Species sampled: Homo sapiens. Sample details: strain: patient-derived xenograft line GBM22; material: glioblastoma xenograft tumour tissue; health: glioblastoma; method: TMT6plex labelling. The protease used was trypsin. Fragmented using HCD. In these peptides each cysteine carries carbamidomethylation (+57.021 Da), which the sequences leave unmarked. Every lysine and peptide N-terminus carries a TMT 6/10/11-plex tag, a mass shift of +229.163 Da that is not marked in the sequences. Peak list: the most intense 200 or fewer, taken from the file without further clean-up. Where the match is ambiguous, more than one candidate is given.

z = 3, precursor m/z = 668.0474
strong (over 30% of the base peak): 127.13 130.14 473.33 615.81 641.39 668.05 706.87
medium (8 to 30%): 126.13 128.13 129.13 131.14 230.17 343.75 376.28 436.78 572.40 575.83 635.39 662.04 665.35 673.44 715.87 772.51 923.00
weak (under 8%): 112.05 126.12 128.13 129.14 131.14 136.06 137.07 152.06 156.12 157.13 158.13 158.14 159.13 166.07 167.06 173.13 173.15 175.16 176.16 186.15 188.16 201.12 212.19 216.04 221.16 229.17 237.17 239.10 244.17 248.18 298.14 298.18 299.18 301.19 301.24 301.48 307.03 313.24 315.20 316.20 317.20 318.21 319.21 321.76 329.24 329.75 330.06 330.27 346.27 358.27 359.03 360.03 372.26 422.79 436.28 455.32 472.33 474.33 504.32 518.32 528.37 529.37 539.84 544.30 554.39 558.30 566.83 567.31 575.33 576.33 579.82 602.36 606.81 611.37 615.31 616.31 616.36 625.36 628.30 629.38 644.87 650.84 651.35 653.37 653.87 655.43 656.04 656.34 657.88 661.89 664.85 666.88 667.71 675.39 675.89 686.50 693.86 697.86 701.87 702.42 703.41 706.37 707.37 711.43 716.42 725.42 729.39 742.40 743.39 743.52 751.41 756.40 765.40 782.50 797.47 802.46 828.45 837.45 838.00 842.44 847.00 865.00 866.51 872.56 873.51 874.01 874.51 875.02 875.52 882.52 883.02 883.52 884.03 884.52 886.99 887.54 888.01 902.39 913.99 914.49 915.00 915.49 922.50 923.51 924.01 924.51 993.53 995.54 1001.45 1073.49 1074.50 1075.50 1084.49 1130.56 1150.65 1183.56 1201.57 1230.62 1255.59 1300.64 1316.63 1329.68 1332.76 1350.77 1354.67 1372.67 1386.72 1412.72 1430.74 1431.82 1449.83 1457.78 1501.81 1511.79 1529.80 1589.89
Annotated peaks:
mz,ion
126.12,reporter
126.13,reporter
127.13,reporter
128.13,reporter
128.13,reporter
129.13,reporter
129.14,reporter
130.14,reporter
131.14,reporter
131.14,reporter
173.13,int VT-CO
201.12,int VT
216.04,imm. Y(ph)
230.17,whole tag
237.17,y2^2
298.18,int TVP
299.18,int TVP isotope
301.24,a1
329.24,b1
343.75,b2^2
358.27,y1-H2O
372.26,b3^2
376.28,y1
436.78,b4^2
455.32,y2-H2O
473.33,y2
474.33,y2 isotope
554.39,y3-H2O
558.30,b5^2
572.40,y3
606.81,b6-H2O^2
615.81,b6^2
616.31,b6^2 isotope
635.39,precursor-H3PO4^3
655.43,y4-H2O
656.34,b7-H2O^2
662.04,precursor-H2O^3
665.35,b7^2
668.05,precursor^3
673.44,y4
686.50,b2
706.87,b8-H2O^2
707.37,b8-H2O^2 isotope
715.87,b8^2
743.52,b3
756.40,b9-H2O^2
765.40,b9^2
772.51,y5
828.45,y10-H2O^2
837.45,y10^2
872.56,b4
887.54,y6
1130.56,y7
1230.62,b6
1316.63,y9
1329.68,b7
1412.72,b8-H2O
1430.74,b8
1501.81,a9
1511.79,b9-H2O
1529.80,b9
Assignment: VKGEY[Phospho]DVTVPK - 0.99
PTMs: phosphorylation on Y5 | Elemental formula: C80[13C]12H152N16[15N]3O27P | Cleavages seen: 10 of 10 | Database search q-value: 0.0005 | Source protein: Neuroblast differentiation-associated protein AHNAK (AHNAK, Q09666) | Organism: Homo sapiens | Neutral mass: 2001.120 Da | Stretches of unproven order: none